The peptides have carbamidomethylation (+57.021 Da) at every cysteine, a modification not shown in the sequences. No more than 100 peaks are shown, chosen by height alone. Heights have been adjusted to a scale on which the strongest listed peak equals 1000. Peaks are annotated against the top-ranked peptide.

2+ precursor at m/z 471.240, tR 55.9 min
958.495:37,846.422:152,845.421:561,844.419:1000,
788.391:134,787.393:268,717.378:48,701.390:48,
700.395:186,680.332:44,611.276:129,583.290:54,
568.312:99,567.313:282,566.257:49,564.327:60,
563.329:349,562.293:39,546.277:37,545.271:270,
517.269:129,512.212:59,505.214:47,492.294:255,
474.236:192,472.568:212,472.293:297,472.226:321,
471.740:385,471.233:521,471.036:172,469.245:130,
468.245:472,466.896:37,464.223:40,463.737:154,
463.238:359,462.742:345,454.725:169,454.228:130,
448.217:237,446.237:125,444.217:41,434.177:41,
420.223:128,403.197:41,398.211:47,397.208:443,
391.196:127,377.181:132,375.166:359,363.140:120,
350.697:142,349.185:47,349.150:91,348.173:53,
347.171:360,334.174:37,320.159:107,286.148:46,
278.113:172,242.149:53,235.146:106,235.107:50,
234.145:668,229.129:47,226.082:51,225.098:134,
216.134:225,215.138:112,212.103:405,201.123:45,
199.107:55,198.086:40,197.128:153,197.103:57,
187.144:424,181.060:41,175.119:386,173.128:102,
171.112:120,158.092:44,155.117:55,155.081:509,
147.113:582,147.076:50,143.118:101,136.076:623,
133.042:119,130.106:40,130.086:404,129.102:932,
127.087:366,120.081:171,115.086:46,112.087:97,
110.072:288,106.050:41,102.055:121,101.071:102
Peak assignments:
- y8, 844.419
- y1-H2O, 129.102
- y2, 234.145
- Y immonium, 136.076
- y1, 147.113
- y8 iso1, 845.421
- b2, 155.081
- y4, 468.245
- y3, 397.208
- b3, 212.103
- y1-NH3, 130.086
- a2, 127.087
- a4, 347.171
- b4, 375.166
- y5, 567.313
- b6, 545.271
- y7, 787.393
- y2-H2O, 216.134
- b5, 474.236
- int. GGY, 278.113
- y8 iso2, 846.422
- y7 iso1, 788.391
- int. GGYV, 377.181
- y4 iso1, 469.245
- int. GYVA, 391.196
- a5, 446.237
- int. VA, 171.112
- int. GYV, 320.159
- y2 iso1, 235.146
- int. VA-CO, 143.118
- y5 iso1, 568.312
- a4 iso1, 348.173
- int. AY, 235.107
- y3 iso1, 398.211
- y1-H2O iso1, 130.106
- int. YVA, 334.174
- b6 iso1, 546.277
Interpretation: PGGYVAYSK (0.99)
Theoretical neutral mass: 940.4654 Da; Intensity explained: 56%; Backbone bonds with an ion: 8 of 8; Measured neutral mass: 940.465 Da; Order not fixed by the main ion series: none

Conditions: Material from Homo sapiens was analysed. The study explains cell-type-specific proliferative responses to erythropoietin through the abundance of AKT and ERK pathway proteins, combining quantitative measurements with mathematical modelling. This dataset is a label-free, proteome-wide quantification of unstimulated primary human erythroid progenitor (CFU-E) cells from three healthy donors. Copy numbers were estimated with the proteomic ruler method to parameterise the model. The sample: strain: primary erythroid progenitor (CFU-E) cells; material: whole cell lysate; clinical group: healthy donor; treatment: unstimulated, growth factor deprived; method: label-free LC-MS/MS, Q Exactive. Fragmentation method: HCD.